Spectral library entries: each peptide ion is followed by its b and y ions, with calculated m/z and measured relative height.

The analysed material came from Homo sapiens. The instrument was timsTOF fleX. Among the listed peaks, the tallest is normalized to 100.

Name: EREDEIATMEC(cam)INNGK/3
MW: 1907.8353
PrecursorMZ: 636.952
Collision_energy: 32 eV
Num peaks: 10
772.347 41 b6
834.377 56 y7
843.384 21 b7
853.361 23 b14²⁺
890.404 77 y15²⁺
944.432 100 b8
965.418 10 y8
1066.466 56 y9
1075.472 12 b9
1137.503 9 y10

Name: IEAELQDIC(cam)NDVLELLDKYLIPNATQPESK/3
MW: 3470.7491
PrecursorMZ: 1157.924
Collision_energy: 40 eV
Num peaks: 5
912.467 55 b8
971.479 100 y9
1036.567 40 y18²⁺
1084.563 58 y10
1143.615 60 y20²⁺

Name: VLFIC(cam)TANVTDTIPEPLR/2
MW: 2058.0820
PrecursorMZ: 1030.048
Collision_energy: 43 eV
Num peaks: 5
919.471 100 b8
940.510 20 y8
1018.539 63 b9
1041.557 83 y9
1119.587 46 b10

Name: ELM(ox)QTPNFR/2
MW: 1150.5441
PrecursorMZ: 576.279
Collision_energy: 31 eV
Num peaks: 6
619.276 18 b5
716.328 15 b6
762.389 17 y6
909.425 100 y7
977.440 15 b8
1022.509 39 y8

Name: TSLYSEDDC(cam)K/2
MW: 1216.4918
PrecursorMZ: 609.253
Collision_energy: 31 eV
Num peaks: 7
537.197 62 y4
666.240 54 y5
911.363 33 b8
916.335 100 y7
1029.419 99 y8
1071.394 24 b9
1116.451 73 y9

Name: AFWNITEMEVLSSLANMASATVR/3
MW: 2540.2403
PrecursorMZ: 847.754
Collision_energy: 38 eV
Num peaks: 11
425.216 43 y8²⁺
840.426 66 y16²⁺
849.425 58 y8
862.409 65 b7
920.462 13 y9
993.450 100 b8
1033.546 71 y10
1120.578 11 y11
1122.492 35 b9
1207.610 32 y12
1235.609 12 y22²⁺

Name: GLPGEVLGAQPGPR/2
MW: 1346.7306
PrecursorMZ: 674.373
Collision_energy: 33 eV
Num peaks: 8
553.298 63 b6
554.305 77 y5
795.447 47 y8
894.516 35 y9
922.499 18 b10
1023.558 58 y10
1080.580 35 y11
1177.632 100 y12

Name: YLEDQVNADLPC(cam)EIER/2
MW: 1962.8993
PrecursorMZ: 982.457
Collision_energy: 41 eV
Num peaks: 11
706.319 25 y5
748.351 43 b6
803.372 12 y6
862.394 15 b7
916.456 14 y7
933.431 33 b8
1031.483 73 y8
1048.458 58 b9
1102.520 74 y9
1161.542 49 b10
1216.563 100 y10

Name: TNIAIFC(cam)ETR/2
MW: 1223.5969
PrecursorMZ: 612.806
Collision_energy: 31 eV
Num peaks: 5
712.308 29 y5
825.392 10 y6
896.429 34 y7
949.445 22 b8
1009.514 100 y8

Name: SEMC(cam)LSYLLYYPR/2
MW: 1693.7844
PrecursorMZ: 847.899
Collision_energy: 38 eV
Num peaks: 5
824.466 100 y6
984.417 31 b8
987.530 67 y7
1074.562 78 y8
1097.501 53 b9

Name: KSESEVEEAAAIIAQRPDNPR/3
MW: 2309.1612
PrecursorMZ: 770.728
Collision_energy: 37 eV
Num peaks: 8
566.262 33 b11²⁺
875.466 66 y16²⁺
953.491 25 y8
962.984 100 b18²⁺
983.503 72 y18²⁺
1048.024 86 y19²⁺
1060.479 70 b10
1131.516 86 b11

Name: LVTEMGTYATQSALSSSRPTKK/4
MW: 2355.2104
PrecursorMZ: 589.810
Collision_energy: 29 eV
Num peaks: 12
629.409 13 y5
732.360 100 b7
803.473 21 y7
812.936 57 y15²⁺
890.505 36 y8
891.971 23 y17²⁺
895.423 40 b8
957.491 44 y18²⁺
966.460 42 b9
1003.589 9 y9
1074.627 22 y10
1161.659 25 y11

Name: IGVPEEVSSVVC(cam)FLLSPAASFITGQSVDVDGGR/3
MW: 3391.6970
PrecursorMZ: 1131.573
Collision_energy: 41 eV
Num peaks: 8
838.916 89 y17²⁺
898.452 15 b9
932.443 100 y9
938.974 85 y19²⁺
989.465 71 y10
997.520 94 b10
1090.512 17 y11
1096.589 74 b11

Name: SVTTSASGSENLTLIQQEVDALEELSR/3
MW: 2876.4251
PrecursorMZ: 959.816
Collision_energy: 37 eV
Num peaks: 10
778.358 70 b9
872.460 100 y15²⁺
907.400 13 b10
929.002 64 y16²⁺
932.468 50 y8
986.023 28 y17²⁺
1031.537 61 y9
1094.061 93 y19²⁺
1134.527 54 b12
1160.579 80 y10